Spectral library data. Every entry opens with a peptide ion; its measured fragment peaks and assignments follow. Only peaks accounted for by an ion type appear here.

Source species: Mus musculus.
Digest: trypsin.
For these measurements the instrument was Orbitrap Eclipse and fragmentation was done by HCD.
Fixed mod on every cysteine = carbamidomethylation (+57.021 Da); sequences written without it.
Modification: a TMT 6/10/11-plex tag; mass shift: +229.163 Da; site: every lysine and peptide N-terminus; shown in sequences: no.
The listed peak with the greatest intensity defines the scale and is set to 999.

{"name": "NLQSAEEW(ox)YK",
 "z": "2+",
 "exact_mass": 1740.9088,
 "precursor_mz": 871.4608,
 "peakList": [[136.076,33,"Imm-Y"],[201.087,20,"int. AE"],[230.170,999,"whole tag"],[241.082,17,"int. EE-H2O"],[242.150,16,"int. LQ"],[259.092,15,"int. EE"],[316.218,177,"a1"],[344.213,546,"b1"],[376.276,272,"y1"],[429.302,178,"a2"],[457.297,233,"b2"],[539.339,128,"y2"],[557.361,71,"a3"],[568.329,22,"b3-NH3"],[585.356,228,"b3"],[644.392,52,"a4"],[654.377,31,"b4-H2O"],[655.361,17,"b4-NH3"],[672.388,162,"b4"],[715.429,47,"a5"],[723.402,145,"y3-H2O"],[725.414,30,"b5-H2O"],[726.400,15,"b5-NH3"],[741.413,45,"y3"],[743.425,89,"b5"],[852.444,18,"y4-H2O"],[855.441,21,"b6-NH3"],[973.515,39,"a7"],[999.497,22,"y5"],[1001.509,83,"b7"],[1070.533,22,"y6"],[1157.568,37,"y7"],[1203.583,28,"b8"]]}
Posterior probability: 90%

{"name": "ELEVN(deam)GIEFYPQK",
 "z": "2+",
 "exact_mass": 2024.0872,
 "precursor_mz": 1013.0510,
 "peakList": [[120.081,93,"Imm-F"],[136.076,100,"Imm-Y"],[215.139,30,"int. LE-CO"],[226.118,46,"int. PQ"],[230.170,999,"whole tag"],[243.134,45,"int. LE"],[300.155,28,"int. GIE"],[331.217,162,"a1"],[359.212,304,"b1"],[376.275,410,"y1"],[444.301,57,"a2"],[472.296,122,"b2"],[504.333,39,"y2"],[573.343,59,"a3"],[601.339,217,"b3"],[601.386,301,"y3"],[700.406,40,"b4"],[764.448,35,"y4"],[815.432,155,"b5"],[872.453,142,"b6"],[957.542,28,"a7"],[985.538,59,"b7"],[1114.579,56,"b8"],[1261.648,29,"b9"]]}
Posterior probability: 99%

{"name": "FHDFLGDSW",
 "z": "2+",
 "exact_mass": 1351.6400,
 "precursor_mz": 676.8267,
 "peakList": [[110.071,391,"Imm-H"],[120.081,285,"Imm-F"],[159.092,171,"Imm-W"],[205.097,270,"y1"],[230.170,677,"whole tag"],[286.139,39,"int. LGD"],[292.129,139,"y2"],[349.243,110,"a1"],[377.238,252,"b1"],[388.700,221,"b4++"],[486.302,82,"a2"],[514.297,195,"b2"],[629.324,999,"b3"],[748.396,65,"a4"],[776.391,261,"b4"],[861.481,49,"a5"],[889.476,55,"b5"],[1061.522,93,"b7"]]}
Posterior probability: 99%